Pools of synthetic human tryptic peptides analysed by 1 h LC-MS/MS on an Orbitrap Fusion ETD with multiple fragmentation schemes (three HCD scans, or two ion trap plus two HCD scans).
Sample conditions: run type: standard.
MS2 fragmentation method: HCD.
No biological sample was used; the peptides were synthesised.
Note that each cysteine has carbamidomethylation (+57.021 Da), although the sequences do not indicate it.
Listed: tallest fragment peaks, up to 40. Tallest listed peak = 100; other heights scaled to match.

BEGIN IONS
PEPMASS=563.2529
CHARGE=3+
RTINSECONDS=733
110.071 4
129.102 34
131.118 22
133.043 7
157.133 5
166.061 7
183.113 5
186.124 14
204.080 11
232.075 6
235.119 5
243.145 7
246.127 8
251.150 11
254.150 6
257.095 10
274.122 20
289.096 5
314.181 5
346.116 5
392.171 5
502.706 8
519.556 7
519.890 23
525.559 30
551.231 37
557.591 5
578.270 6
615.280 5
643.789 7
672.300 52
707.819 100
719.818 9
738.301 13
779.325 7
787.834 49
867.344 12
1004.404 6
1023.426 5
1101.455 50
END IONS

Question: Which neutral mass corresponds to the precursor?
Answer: Multiplying (m/z − 1.00728) by 3 gives a neutral mass of 1686.737 Da.

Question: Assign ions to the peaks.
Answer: imm. H at 110.071 | imm. C(cam) at 133.043 | int GK at 186.124 | int CA-CO at 204.080 | int CA at 232.075 | int PH at 235.119 | int GGK at 243.145 | b2 at 274.122 | int CAG at 289.096 | int AGGK at 314.181 | int CAGG at 346.116 | y3 at 392.171 | y8²⁺ at 502.706 | y14³⁺ at 525.559 | y9²⁺ at 551.231 | y5 at 578.270 | y10²⁺ at 615.280 | y11²⁺ at 643.789 | y12²⁺ at 672.300 | y13²⁺ at 707.819 | y6 at 738.301 | y14-NH3²⁺ at 779.325 | y14²⁺ at 787.834 | y7 at 867.344 | y8 at 1004.404 | y9 at 1101.455

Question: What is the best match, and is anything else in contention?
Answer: ICAGGKPHECSVCGR
Chance of being right: 99%